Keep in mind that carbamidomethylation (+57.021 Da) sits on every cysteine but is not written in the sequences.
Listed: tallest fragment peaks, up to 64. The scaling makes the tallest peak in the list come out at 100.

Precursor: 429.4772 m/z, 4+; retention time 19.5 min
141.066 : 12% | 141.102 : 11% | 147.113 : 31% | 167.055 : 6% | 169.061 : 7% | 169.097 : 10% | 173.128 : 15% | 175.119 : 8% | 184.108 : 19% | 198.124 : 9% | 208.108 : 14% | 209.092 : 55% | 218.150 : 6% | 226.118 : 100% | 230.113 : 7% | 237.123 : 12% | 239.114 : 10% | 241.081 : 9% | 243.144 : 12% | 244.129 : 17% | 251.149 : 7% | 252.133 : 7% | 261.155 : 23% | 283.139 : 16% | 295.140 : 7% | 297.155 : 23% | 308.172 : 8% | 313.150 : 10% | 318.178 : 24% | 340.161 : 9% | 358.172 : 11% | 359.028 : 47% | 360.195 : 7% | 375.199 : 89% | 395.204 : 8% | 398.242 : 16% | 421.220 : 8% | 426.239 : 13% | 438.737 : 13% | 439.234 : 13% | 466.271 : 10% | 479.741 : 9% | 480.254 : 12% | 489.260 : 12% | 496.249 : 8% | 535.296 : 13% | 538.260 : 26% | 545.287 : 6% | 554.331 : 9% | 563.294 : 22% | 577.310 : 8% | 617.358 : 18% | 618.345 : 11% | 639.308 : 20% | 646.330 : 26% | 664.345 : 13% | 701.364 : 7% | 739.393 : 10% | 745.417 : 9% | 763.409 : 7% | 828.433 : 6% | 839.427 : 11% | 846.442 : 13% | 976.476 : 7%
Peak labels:
ion	m/z
y1 +K	147.113
y2 +N	261.155
y3 +G	318.178
y4 +G	375.199
y5 +Y	538.260
y6 +T	639.308
y8 +TV	839.427
y9 +H	976.476
y10^2 +L	545.287
y14^2	701.364
b9^2	438.737
b10^2 +T	489.260
y2-H2O	243.144
y2-NH3	244.129
y4-NH3	358.172
y9-H2O^2	479.741
b2-NH3	169.061
b3-NH3	297.155
b10-H2O^2	480.254
GLH internal	308.172
PASG internal	313.150
SGLH internal	395.204
PASGLH internal	563.294
Best candidate: ANKPASGLHTVTYGGNK
How sure: high
Mods: none
Elemental formula: C74H119N23O24
Theoretical neutral mass: 1713.8798 Da
Error: -0.1 ppm
Matched intensity: 40%
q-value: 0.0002
Protein's organism: Madurella mycetomatis
Specificity: one end was not made by the enzyme

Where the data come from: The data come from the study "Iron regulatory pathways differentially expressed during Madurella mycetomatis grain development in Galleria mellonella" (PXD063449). Species of origin: Madurella mycetomatis. Mycelia grown 7 days in iron-deplete medium, ground in liquid nitrogen, SDS lysis, FASP tryptic digest; 250 ng peptides on Dionex RSLCnano with Q Exactive, 2 h 13 min gradient, Top15 DDA; Proteome Discoverer search. Recorded for this sample: strain: MM55; material: mycelia; treatment: iron limitation; time: 7 days; medium: iron-deplete yeast nitrogen base with glucose and glutamine, pH 6.5; extract: SDS lysate, FASP tryptic digest. The protease here was trypsin. Fragment spectra were generated by HCD and measured on Q Exactive.